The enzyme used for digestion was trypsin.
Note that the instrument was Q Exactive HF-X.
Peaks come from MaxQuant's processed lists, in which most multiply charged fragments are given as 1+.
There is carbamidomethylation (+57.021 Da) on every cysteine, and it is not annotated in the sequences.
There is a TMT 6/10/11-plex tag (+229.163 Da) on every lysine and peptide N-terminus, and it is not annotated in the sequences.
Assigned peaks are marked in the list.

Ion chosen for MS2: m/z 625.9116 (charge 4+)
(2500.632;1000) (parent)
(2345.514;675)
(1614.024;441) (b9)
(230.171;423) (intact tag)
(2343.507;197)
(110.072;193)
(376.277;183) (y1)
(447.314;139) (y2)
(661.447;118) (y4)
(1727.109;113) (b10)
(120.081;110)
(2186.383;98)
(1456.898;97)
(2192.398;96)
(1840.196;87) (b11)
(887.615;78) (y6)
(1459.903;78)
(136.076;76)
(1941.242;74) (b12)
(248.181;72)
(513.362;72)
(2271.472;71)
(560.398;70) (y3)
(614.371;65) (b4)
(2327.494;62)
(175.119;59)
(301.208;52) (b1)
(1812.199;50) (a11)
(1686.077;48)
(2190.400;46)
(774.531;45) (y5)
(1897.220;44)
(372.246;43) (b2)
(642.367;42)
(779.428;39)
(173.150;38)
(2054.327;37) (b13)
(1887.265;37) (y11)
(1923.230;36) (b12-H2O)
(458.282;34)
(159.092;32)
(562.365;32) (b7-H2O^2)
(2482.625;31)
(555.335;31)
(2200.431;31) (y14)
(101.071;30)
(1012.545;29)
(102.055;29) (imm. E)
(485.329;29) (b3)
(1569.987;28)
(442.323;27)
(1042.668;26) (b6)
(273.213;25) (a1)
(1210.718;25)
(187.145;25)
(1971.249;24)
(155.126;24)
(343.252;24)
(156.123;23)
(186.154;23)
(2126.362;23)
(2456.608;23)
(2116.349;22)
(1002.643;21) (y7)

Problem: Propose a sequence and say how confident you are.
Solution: AALEAKVKDLLTLAK
Estimated confidence: 0.99
Runners-up: none found

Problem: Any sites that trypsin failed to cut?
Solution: The sequence shows 2: after K6 and K8.